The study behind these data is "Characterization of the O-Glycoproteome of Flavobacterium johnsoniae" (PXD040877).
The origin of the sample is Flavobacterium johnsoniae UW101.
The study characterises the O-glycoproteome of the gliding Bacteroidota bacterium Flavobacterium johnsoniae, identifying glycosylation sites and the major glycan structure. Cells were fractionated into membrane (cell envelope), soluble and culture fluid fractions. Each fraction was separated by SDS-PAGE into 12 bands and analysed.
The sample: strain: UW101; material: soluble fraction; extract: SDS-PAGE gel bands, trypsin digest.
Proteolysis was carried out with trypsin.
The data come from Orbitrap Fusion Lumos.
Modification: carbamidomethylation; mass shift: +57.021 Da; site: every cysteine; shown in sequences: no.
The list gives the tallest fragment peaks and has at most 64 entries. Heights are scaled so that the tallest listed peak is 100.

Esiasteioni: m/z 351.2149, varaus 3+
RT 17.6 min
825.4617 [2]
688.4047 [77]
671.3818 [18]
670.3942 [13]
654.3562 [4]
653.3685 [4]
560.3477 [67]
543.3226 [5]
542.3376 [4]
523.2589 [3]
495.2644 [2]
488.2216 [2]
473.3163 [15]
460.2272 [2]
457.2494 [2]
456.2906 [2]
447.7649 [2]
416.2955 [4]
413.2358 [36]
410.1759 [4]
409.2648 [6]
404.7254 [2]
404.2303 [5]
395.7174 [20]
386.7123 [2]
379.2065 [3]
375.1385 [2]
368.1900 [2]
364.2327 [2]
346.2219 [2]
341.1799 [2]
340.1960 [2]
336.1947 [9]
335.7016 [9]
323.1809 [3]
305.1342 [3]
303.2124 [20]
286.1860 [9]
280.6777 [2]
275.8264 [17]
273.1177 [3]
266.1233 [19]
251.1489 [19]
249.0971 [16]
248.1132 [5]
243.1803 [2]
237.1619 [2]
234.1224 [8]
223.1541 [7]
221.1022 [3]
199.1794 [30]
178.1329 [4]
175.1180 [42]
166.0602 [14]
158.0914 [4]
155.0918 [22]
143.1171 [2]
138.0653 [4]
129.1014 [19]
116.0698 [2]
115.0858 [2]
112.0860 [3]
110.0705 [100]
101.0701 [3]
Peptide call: LIHQSGIKR (confidence 99%)
Modifications: none | Formula: C46H82N16O12 | Monoisotopic mass: 1050.6298 Da | Mass error: -6.6 ppm | Share of listed intensity explained: 77%
Fragment annotation:
825.4617 [2] [y7]
688.4047 [77] [y6]
671.3818 [18] [y6-NH3]
670.3942 [13] [y6-H2O]
654.3562 [4] [n/a]
653.3685 [4] [n/a]
560.3477 [67] [y5]
543.3226 [5] [y5-NH3]
542.3376 [4] [y5-H2O]
523.2589 [3] [n/a]
495.2644 [2] [n/a]
488.2216 [2] [n/a]
473.3163 [15] [y4]
460.2272 [2] [n/a]
457.2494 [2] [n/a]
456.2906 [2] [y4-NH3]
447.7649 [2] [n/a]
416.2955 [4] [y3]
413.2358 [36] [y7++]
410.1759 [4] [internal HQSG]
409.2648 [6] [n/a]
404.7254 [2] [y7-NH3++]
404.2303 [5] [y7-H2O++]
395.7174 [20] [n/a]
386.7123 [2] [n/a]
379.2065 [3] [internal IHQ]
375.1385 [2] [n/a]
368.1900 [2] [n/a]
364.2327 [2] [b3]
346.2219 [2] [b3-H2O]
341.1799 [2] [n/a]
340.1960 [2] [n/a]
336.1947 [9] [y6-NH3++]
335.7016 [9] [y6-H2O++]
323.1809 [3] [n/a]
305.1342 [3] [n/a]
303.2124 [20] [y2]
286.1860 [9] [y2-NH3]
280.6777 [2] [y5++]
275.8264 [17] [y7+++]
273.1177 [3] [internal QSG]
266.1233 [19] [internal HQ]
251.1489 [19] [internal IH]
249.0971 [16] [n/a]
248.1132 [5] [n/a]
243.1803 [2] [n/a]
237.1619 [2] [y4++]
234.1224 [8] [n/a]
223.1541 [7] [internal IH-CO]
221.1022 [3] [n/a]
199.1794 [30] [a2]
178.1329 [4] [n/a]
175.1180 [42] [y1]
166.0602 [14] [n/a]
158.0914 [4] [y1-NH3]
155.0918 [22] [n/a]
143.1171 [2] [n/a]
138.0653 [4] [n/a]
129.1014 [19] [n/a]
116.0698 [2] [n/a]
115.0858 [2] [n/a]
112.0860 [3] [R-NH3 immonium]
110.0705 [100] [H immonium]
101.0701 [3] [Q immonium]